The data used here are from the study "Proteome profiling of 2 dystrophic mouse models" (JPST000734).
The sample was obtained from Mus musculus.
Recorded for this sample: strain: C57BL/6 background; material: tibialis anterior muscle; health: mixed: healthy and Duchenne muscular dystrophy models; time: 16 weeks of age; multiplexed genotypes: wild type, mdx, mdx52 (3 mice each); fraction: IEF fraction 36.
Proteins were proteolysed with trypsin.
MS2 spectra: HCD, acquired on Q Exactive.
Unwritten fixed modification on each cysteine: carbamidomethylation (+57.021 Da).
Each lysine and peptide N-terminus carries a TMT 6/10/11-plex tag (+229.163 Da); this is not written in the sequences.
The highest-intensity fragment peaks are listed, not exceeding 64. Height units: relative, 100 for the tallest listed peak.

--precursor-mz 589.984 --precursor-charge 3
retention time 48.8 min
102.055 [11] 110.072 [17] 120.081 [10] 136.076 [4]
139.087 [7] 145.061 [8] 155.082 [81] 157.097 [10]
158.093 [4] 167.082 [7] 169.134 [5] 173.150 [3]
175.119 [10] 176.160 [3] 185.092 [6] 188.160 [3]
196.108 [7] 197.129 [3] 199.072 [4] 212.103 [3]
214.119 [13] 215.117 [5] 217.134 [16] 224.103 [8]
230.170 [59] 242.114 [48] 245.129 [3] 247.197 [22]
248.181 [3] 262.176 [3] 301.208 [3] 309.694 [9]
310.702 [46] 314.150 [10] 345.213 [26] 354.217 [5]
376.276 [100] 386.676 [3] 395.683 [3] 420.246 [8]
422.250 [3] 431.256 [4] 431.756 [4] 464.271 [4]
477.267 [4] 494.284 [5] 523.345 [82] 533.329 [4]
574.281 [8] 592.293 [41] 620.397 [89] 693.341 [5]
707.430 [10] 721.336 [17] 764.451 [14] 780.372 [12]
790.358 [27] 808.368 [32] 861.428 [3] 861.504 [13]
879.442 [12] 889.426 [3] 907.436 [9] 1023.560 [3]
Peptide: W[+3.9949]GDESVPGSPFK
Estimated confidence: 90%
PTMs: oxidation to kynurenine on W1
Chemical formula: C75[13C]8H124N16[15N]2O24
Calculated monoisotopic mass: 1766.9245 Da
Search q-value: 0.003
Protein's organism: Mus musculus
Measured neutral mass: 1766.930 Da
Fragment ions: immonium E = 102.055, immonium F = 120.081, internal GS = 145.061, internal PG = 155.082, internal SP-CO = 157.097, internal SP-H2O = 167.082, internal VP-CO = 169.134, internal SP = 185.092, internal VP = 197.129, internal PF-CO = 217.134, internal PGS-H2O = 224.103, cleaved tag = 230.170, internal PGS = 242.114, internal PF = 245.129, y2++ = 262.176, y3++ = 310.702, y4-H2O++ = 345.213, y4++ = 354.217, y1 = 376.276, b1 = 420.246, y6-H2O++ = 422.250, y6++ = 431.256, y6++ 13C = 431.756, b2 = 477.267, y2 = 523.345, b3-H2O = 574.281, b3 = 592.293, y3 = 620.397, a4 = 693.341, y4 = 707.430, b4 = 721.336, y5 = 764.451, a5 = 780.372, b5-H2O = 790.358, b5 = 808.368, y6 = 861.504, a6 = 879.442, b6-H2O = 889.426, b6 = 907.436